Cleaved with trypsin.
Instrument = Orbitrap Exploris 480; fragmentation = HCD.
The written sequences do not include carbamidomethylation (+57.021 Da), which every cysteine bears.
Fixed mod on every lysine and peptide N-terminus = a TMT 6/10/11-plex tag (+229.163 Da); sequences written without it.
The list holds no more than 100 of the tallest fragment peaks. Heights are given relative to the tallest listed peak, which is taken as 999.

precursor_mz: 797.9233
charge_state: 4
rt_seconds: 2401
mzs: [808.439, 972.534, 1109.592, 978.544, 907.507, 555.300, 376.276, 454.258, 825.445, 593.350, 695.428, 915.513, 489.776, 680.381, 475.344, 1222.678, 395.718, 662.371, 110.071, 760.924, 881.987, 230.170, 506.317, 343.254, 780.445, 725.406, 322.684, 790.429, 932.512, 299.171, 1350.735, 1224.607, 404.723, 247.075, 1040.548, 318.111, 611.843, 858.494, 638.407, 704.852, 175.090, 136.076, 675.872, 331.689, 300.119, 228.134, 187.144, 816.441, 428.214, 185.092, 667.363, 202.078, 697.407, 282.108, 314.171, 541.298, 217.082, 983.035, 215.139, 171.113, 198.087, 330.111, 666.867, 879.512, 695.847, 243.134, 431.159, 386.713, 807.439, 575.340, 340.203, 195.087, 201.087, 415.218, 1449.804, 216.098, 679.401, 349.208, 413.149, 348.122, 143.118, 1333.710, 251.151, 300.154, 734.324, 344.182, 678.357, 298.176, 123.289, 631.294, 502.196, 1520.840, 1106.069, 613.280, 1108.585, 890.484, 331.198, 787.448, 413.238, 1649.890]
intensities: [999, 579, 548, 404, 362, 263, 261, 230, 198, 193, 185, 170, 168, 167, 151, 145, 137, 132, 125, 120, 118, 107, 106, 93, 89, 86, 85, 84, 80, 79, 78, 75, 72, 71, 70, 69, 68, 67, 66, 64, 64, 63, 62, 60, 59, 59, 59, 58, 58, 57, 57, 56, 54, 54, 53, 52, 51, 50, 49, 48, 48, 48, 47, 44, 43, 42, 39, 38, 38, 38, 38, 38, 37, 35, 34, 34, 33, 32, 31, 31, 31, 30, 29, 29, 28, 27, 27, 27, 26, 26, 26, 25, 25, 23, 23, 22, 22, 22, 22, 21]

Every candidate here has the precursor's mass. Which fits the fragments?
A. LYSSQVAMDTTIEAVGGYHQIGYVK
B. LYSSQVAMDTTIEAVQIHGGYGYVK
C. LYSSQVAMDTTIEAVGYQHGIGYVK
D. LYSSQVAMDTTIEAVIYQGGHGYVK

Option B. Matched ions (b and y): 26 for A, 32 for B, 26 for C and 26 for D.

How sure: confident, 99%
Marked peaks:
- b5+, 808.44
- y7+, 972.53
- b8+, 1109.59
- b7+, 978.54
- b6+, 907.51
- y8++, 555.30
- y1+, 376.28
- y13++, 825.45
- b3+, 593.35
- y4+, 695.43
- y6+, 915.51
- b4+, 680.38
- y2+, 475.34
- y9+, 1222.68
- b4-H2O+, 662.37
- imm. H, 110.07
- y12++, 760.92
- y14++, 881.99
- cleaved tag, 230.17
- b2+, 506.32
- b1+, 343.25
- a5+, 780.45
- y11++, 725.41
- b5-H2O+, 790.43
- y15++, 932.51
- internal QVA, 299.17
- y10+, 1350.74
- b9+, 1224.61
- internal MD, 247.08
- y17++, 1040.55
- internal AMD, 318.11
- y9++, 611.84
- y5+, 858.49
- y3+, 638.41
- imm. Y, 136.08
- y10++, 675.87
- internal QV, 228.13
- internal TI-CO, 187.14
- y13-H2O++, 816.44
- internal EAVQ, 428.21
- y10-NH3++, 667.36
- internal IEA, 314.17
- internal DT, 217.08
- y16++, 983.04
- internal TI, 215.14
- internal VA, 171.11
- internal SQ-H2O, 198.09
- internal MDT-H2O, 330.11
- a6+, 879.51
- internal IE, 243.13
- b3-H2O+, 575.34
- internal HG, 195.09
- internal EA, 201.09
- internal TIEA, 415.22
- y11+, 1449.80
- internal SQ, 216.10
- internal MDT, 348.12
- internal VA-CO, 143.12
- y10-NH3+, 1333.71
- internal IH, 251.15
- internal EAV, 300.15
- internal TIE, 344.18
- y12+, 1520.84
- y18++, 1106.07
- b6-NH3+, 890.48
- internal IEAV, 413.24
- y13+, 1649.89